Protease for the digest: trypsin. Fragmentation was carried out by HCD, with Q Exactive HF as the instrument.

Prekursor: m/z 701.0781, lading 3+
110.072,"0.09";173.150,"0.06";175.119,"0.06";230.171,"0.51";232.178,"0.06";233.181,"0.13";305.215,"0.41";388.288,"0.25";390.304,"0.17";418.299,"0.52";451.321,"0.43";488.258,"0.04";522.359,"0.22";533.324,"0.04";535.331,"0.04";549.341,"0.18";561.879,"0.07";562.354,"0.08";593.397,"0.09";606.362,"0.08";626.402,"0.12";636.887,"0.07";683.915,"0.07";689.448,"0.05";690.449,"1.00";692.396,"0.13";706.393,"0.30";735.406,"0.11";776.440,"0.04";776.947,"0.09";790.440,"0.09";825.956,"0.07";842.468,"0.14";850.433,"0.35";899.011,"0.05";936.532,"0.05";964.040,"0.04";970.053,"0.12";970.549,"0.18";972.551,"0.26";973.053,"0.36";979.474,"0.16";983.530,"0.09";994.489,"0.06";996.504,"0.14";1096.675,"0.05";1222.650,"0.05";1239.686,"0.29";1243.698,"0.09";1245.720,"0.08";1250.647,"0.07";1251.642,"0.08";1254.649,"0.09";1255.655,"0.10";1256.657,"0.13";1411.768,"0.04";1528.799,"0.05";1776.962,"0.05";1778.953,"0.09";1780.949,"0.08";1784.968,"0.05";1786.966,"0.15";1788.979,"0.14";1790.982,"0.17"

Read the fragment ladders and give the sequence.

With m/z 701.0781 and charge 3+, the precursor has a neutral mass of 2100.212 Da.

Here is the y series, read from the C-terminus and starting from water plus a proton (19.018):
y1 451.321: +432.303 = K(+304.21)
y2 522.359: +71.038 = A
y3 593.397: +71.038 = A
y4 690.449: +97.052 = P
Interval from the last y ion to the full peptide (MH+): 1410.77 = a stretch that the mass alone does not identify

The b-ion series, read from the N-terminus, with a start of 1.007 (one proton):
b1 418.299: +417.292 = L/I with the terminal +304.21
b2 549.341: +131.042 = M
b3 606.362: +57.021 = G
b4 735.406: +129.044 = E
b5 850.433: +115.027 = D
b6 979.474: +129.041 = E
b7 1411.768: +432.294 = K(+304.21)

The peptide matched here is [TMTpro]-LMGEDEK[TMTpro]PAAK[TMTpro]; its mass is calculated as 2100.207 Da. The ladders do not distinguish L from I.

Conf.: firm, 99%
Peaks accounted for:
690.45  y4
418.30  b1
451.32  y1
305.22  whole tag
850.43  b5
706.39  b7^2
522.36  y2
549.34  b2
390.30  a1
979.47  b6
842.47  y10^2
626.40  y6^2
735.41  b4
593.40  y3
776.95  y9^2
790.44  b9^2
606.36  b3
562.35  internal EK[TMTpro]
825.96  b10^2
561.88  y5^2
683.92  y7^2
1411.77  b7